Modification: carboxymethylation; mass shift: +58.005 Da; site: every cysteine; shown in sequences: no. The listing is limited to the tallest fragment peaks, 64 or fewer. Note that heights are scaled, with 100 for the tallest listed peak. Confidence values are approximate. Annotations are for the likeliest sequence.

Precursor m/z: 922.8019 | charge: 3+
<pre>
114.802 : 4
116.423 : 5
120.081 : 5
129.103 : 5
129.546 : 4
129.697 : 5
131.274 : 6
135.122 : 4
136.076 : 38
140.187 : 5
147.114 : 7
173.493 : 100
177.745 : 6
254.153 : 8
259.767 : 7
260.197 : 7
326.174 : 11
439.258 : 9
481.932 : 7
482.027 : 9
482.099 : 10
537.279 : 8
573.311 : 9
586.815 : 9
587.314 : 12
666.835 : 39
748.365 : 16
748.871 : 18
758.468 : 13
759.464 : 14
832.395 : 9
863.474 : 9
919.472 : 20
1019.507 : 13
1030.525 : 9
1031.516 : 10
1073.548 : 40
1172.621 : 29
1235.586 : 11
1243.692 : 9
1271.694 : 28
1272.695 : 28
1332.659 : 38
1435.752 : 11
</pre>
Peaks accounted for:
Imm-F	120.081
y1-H2O	129.103
Imm-Y	136.076
y1	147.114
int(PGV)	254.153
y2	260.197
b9²⁺	537.279
b10²⁺	586.815
b10²⁺ M+1	587.314
y12²⁺	666.835
y13²⁺	748.365
y13²⁺ M+1	748.871
b6	758.468
b7	919.472
b9	1073.548
b10	1172.621
a11	1243.692
b11	1271.694
b11 M+1	1272.695
y12	1332.659
First choice: RIFLIDCPGVVYPSEDSETDIVLK [probable]
PTMs: only the fixed ones
Chemical formula: C124H196N28O41S
Calculated mass: 2765.3833 Da
Precursor mass error: +0.2 ppm
Intensity explained: 57%
Backbone bonds with an ion: 8 of 23
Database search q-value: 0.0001
Taxon: Homo sapiens
Neutral mass: 2765.384 Da

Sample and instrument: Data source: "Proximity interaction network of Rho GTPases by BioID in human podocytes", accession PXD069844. Taxonomy: Homo sapiens. Recorded for this sample: material: immortalized podocytes, streptavidin pulldown; treatment: BioID bait Cdc42; genotype: wild type. Proteins were proteolysed with trypsin. The measurements were made on Orbitrap Fusion.